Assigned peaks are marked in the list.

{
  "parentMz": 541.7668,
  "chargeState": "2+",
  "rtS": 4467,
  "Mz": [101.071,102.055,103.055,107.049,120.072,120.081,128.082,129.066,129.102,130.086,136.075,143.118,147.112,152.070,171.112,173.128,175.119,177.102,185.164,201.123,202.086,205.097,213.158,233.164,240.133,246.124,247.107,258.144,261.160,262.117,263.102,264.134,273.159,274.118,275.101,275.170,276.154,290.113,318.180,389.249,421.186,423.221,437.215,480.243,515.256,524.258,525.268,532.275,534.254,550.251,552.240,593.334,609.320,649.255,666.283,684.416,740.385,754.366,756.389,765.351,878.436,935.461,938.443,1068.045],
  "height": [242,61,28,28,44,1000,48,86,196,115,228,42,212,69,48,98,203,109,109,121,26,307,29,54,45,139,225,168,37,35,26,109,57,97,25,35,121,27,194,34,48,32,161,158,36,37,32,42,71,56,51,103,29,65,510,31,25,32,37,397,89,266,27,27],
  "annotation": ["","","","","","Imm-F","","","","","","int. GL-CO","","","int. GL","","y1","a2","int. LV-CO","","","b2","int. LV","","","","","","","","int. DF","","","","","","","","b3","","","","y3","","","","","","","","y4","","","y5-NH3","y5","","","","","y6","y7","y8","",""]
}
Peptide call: FGLVNDFDR
Est. probability: 0.99
Theoretical neutral mass: 1081.5193 Da
Error: -0.2 ppm
Cleavages seen: 7 of 8
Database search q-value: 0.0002
Observed mass: 1081.519 Da

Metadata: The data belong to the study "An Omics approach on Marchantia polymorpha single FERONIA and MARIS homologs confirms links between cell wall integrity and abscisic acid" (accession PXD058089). Sample source (organism): Marchantia polymorpha. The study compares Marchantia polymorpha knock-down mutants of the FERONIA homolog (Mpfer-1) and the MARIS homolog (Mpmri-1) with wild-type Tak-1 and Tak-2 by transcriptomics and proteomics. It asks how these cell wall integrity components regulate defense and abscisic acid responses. The sample: run type: fraction series; material: thallus with rhizoids; pooled conditions: Tak-1, Tak-2, Mpfer-1, Mpmri-1; extract: strong cation exchange fractionation; fraction: SCX fraction 8. Protein cleavage by trypsin. MS2 spectra: HCD, acquired on Q Exactive Plus.